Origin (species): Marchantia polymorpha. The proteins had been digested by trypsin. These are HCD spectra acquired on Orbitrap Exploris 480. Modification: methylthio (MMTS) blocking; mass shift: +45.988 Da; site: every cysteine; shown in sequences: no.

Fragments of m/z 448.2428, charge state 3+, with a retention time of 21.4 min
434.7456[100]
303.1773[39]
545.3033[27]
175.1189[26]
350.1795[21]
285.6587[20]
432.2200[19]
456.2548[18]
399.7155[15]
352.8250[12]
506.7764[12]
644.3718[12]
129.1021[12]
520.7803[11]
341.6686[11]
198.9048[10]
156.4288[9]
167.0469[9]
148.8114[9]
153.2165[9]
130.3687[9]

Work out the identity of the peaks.
175.12  y1
285.66  b4 2+
303.18  y2
341.67  b5-NH3 2+
350.18  b5 2+
399.72  b6 2+
432.22  y3
456.25  b7 2+
520.78  b8 2+
545.30  y4
644.37  y5

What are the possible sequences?
RRQEEVLEQR
How sure: 99%
Close rivals: none

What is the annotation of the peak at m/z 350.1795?
The identity of the m/z 350.1795 peak is b5 2+: the first 5 residues (RRQEE), charge 2+.

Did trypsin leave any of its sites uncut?
Number missed: 2, directly after R1 and R2.

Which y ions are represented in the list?
y1, y2, y3, y4 and y5.